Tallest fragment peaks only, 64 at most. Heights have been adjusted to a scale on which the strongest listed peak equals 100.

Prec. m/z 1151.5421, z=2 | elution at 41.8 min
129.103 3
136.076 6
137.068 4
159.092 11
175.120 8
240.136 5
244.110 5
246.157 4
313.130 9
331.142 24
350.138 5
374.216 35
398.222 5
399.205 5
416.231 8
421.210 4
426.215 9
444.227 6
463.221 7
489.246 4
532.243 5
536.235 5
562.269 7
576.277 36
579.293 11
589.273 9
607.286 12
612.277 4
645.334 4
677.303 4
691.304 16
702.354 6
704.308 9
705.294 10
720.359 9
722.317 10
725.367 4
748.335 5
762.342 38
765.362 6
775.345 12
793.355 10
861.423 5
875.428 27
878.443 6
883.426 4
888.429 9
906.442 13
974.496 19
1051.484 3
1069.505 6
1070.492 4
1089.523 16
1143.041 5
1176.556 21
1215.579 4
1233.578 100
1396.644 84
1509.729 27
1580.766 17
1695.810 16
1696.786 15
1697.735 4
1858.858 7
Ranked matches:
#1 WGSLYDALYGSDVIADSDGAAR: 0.98
Precursor mass error: +6.4 ppm
Intensity explained: 81%
Cleavages seen: 19 of 21
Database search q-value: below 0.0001
Neutral mass: 2301.070 Da
Residues the ladder does not order: W1-G2, G19-A20
Interpreted peaks: 1233.58 = y(13) | 1396.64 = y(14) | 762.34 = y(8) | 576.28 = y(6) | 374.22 = y(4) | 1509.73 = y(15) | 875.43 = y(9) | 331.14 = b(3) | 1176.56 = y(12) | 974.50 = y(10) | 1580.77 = y(16) | 691.30 = y(7) | 1089.52 = y(11) | 906.44 = b(8) | 607.29 = b(5) | 775.35 = b(7)-H2O | 579.29 = a(5) | 159.09 = Imm-W | 722.32 = b(6) | 793.36 = b(7) | 313.13 = b(3)-H2O | 426.22 = b(4)-H2O | 704.31 = b(6)-H2O | 888.43 = b(8)-H2O | 416.23 = a(4) | 175.12 = y(1) | 463.22 = int(LYDA) | 1858.86 = y(18) | 444.23 = b(4) | 878.44 = a(8) | 1069.51 = b(9) | 765.36 = a(7) | 136.08 = Imm-Y | 350.14 = int(YDA) | 244.11 = b(2) | 421.21 = int(GSLY) | 489.25 = y(5) | 246.16 = y(2)

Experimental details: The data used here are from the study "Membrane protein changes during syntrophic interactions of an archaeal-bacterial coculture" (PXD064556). The study covers Nitratidesulfovibrio vulgaris str. Hildenborough and Methanococcus maripaludis S2. The sample: material: whole cells; medium: CCMA medium, anaerobic, 37 °C; time: stationary phase. Proteolysis: trypsin. Acquired on Orbitrap Exploris 480 with HCD.